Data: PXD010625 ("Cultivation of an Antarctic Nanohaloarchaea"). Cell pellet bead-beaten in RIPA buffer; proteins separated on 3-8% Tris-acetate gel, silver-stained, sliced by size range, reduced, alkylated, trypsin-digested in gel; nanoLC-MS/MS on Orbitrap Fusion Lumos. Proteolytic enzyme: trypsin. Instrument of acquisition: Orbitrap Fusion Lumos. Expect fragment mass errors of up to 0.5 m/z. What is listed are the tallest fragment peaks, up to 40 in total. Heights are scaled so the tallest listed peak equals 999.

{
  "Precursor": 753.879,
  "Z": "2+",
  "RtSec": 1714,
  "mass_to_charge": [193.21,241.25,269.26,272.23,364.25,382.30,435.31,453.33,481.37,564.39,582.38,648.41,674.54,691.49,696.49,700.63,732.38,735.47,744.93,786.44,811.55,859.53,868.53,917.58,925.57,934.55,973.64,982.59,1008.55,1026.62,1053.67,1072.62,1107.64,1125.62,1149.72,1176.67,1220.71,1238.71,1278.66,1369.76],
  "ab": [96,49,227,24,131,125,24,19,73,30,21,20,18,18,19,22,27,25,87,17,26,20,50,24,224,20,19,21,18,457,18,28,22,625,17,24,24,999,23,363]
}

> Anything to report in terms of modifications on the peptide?
No, nothing to report.

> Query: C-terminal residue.
Arginine, symbol R.

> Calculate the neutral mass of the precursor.
Multiplying (m/z − 1.00728) by 2 gives a neutral mass of 1505.743 Da.

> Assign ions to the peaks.
272.23 is y2 +PR, 435.31 is y3 +Y, 648.41 is y5 +NV, 811.55 is y6 +Y, 868.53 is y7 +G, 925.57 is y8 +G, 1026.62 is y9 +T, 1125.62 is y10 +V, 1238.71 is y11 +I, 1369.76 is y12 +M, 269.26 is b2 +HM, 382.30 is b3 +I, 481.37 is b4 +V, 582.38 is b5 +T, 696.49 is b7 +GG, 859.53 is b8 +Y, 973.64 is b9 +N, 1072.62 is b10 +V, 1008.55 is y9-H2O, 1107.64 is y10-H2O, 1220.71 is y11-H2O, 364.25 is b3-H2O, 564.39 is b5-H2O, 241.25 is a2, 453.33 is a4, 744.93 is prec-H2O²⁺

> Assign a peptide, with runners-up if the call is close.
HMIVTGGYNVYPR
Estimated probability: 0.99

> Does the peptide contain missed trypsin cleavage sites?
Zero missed sites.